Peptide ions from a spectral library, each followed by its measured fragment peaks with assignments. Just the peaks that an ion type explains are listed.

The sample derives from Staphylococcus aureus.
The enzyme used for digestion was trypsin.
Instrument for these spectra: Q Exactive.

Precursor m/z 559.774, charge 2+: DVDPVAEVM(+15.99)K
187.107 = 55 <a2>
215.102 = 30 <b2>
294.147 = 18 <y2>
330.128 = 18 <b3>
395.211 = 29 <y7 2+>
397.207 = 18 <internal PVAE>
522.258 = 17 <y4>
529.297 = 20 <y5-CH4SO>
593.295 = 85 <y5>
628.365 = 11 <y6-CH4SO>
692.363 = 39 <y6>
725.418 = 62 <y7-CH4SO>
789.414 = 100 <y7>
840.443 = 28 <y8-CH4SO>
904.443 = 40 <y8>
Estimated probability: 0.99

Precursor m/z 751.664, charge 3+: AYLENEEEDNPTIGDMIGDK
129.102 = 6 <y1-H2O>
130.086 = 4 <y1-NH3>
136.076 = 47 <Y immonium>
147.112 = 8 <y1>
171.112 = 12 <internal IG>
181.097 = 11 <internal PT-H2O>
199.107 = 7 <internal PT>
207.112 = 48 <a2>
215.139 = 6 <internal TI>
230.077 = 4 <internal DN>
235.107 = 48 <b2>
243.133 = 10 <internal LE>
244.092 = 10 <internal EN>
247.075 = 6 <internal DM>
262.139 = 6 <y2>
319.161 = 30 <y3>
348.191 = 17 <b3>
355.125 = 6 <internal ENE-H2O>
357.177 = 5 <internal LEN>
373.135 = 9 <internal ENE>
417.178 = 9 <internal IGDM>
432.245 = 14 <y4>
477.234 = 6 <b4>
563.285 = 18 <y5>
574.250 = 5 <b5-NH3>
678.312 = 10 <y6>
720.319 = 7 <b6>
735.333 = 100 <y7>
832.337 = 7 <b7-NH3>
848.417 = 49 <y8>
949.464 = 25 <y9>
1028.506 = 18 <y10-H2O>
1046.517 = 64 <y10>
1093.435 = 5 <b9>
1207.473 = 8 <b10>
Estimated probability: 0.99

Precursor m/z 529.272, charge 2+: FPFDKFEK
120.081 = 21 <F immonium>
129.102 = 9 <y1-H2O>
130.086 = 3 <y1-NH3>
147.112 = 5 <y1>
217.133 = 14 <a2>
245.128 = 8 <b2>
276.155 = 2 <y2>
360.155 = 5 <internal PFD>
405.212 = 2 <y3-H2O>
407.210 = 5 <y6 2+>
423.223 = 8 <y3>
488.250 = 5 <internal PFDK>
507.224 = 3 <b4>
538.267 = 4 <internal FDKF>
551.318 = 8 <y4>
617.304 = 4 <b5-H2O>
635.318 = 5 <b5>
648.333 = 2 <y5-H2O>
666.346 = 14 <y5>
764.359 = 8 <internal PFDKFE>
795.403 = 5 <y6-H2O>
813.413 = 43 <y6>
892.455 = 8 <y7-H2O>
910.466 = 100 <y7>
Estimated probability: 0.99

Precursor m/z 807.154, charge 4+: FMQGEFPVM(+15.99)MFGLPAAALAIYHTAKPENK
120.080 = 22 <F immonium>
240.133 = 11 <internal PAA>
251.120 = 16 <a2>
261.156 = 9 <y2>
344.163 = 12 <internal PVM(+15.99)>
462.198 = 7 <internal QGEF>
487.250 = 36 <y4>
495.290 = 15 <internal PAAALA>
593.236 = 8 <b5>
600.818 = 7 <y10 2+>
615.349 = 6 <y5>
622.273 = 7 <internal PVM(+15.99)MF>
740.304 = 15 <b6>
763.919 = 10 <y14 2+>
787.430 = 8 <y7>
799.436 = 9 <y15 2+>
839.454 = 11 <y16-NH3 2+>
904.499 = 11 <y17 2+>
936.420 = 17 <b8>
1083.459 = 19 <b9>
1087.548 = 12 <y9>
1200.628 = 7 <y10>
1271.677 = 11 <y11>
1694.918 = 100 <y16>
1847.987 = 12 <y18-NH3>
1865.026 = 19 <y18>
2012.092 = 9 <y19>
2486.285 = 9 <y23>
Estimated probability: 0.85
Other candidates: FMQGEFPVMM(+15.99)FGLPAAALAIYHTAKPENK (prob. 0.15)